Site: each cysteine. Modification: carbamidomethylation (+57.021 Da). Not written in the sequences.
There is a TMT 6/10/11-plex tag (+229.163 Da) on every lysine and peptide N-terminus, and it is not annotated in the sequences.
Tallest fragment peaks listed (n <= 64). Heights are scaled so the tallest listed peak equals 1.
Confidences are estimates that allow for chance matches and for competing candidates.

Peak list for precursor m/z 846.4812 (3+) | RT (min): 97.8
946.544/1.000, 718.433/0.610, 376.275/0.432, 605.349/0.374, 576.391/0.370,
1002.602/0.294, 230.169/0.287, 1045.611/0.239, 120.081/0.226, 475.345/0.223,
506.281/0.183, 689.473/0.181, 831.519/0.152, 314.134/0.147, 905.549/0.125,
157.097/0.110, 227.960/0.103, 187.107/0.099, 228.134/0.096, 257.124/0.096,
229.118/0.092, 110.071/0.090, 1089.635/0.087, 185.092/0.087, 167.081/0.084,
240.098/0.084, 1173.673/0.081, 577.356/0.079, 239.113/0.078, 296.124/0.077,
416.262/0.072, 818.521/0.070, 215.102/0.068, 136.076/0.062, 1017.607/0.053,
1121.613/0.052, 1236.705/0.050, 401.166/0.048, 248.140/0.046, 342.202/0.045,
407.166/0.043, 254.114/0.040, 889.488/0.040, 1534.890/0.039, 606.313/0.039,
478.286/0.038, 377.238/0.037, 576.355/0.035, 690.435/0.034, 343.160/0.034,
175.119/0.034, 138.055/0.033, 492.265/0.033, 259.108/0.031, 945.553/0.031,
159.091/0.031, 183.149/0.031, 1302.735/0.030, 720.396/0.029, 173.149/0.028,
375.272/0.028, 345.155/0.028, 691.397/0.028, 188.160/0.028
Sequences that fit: {"FEVILDVQQFSPSEITVK": "very strong"}
Formula: C112[13C]8H191N23[15N]2O34; Calculated mass: 2536.4194 Da; Matched intensity: 83%; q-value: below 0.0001; Protein match: Protein lethal(2)essential for life (l(2)efl, P82147); Protein positions: 79-96; Taxon: Drosophila melanogaster
Peak identities:
m/z 376.275: y1
m/z 475.345: y2
m/z 576.391: y3
m/z 689.473: y4
m/z 818.521: y5
m/z 905.549: y6
m/z 1002.602: y7
m/z 1089.635: y8
m/z 1236.705: y9
m/z 377.238: b1
m/z 506.281: b2
m/z 605.349: b3
m/z 718.433: b4
m/z 831.519: b5
m/z 946.544: b6
m/z 1045.611: b7
m/z 1173.673: b8
m/z 478.286: a2
m/z 577.356: a3
m/z 690.435: a4
m/z 157.097: internal SP-CO
m/z 167.081: internal SP-H2O
m/z 185.092: internal SP
m/z 187.107: internal DV-CO
m/z 215.102: internal DV
m/z 228.134: internal VQ
m/z 229.118: internal EV
m/z 257.124: internal QQ
m/z 296.124: internal PSE-H2O
m/z 314.134: internal PSE
m/z 342.202: internal EVI
m/z 343.160: internal DVQ
m/z 401.166: internal SPSE
m/z 120.081: immonium F
m/z 230.169: tag ion

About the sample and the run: The sample material stems from Drosophila melanogaster. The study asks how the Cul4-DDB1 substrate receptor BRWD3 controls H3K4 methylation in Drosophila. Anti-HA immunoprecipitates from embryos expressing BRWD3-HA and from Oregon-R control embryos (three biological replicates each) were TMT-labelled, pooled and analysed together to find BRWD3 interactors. Protein digestion was performed with trypsin. Setup: Orbitrap Fusion, HCD.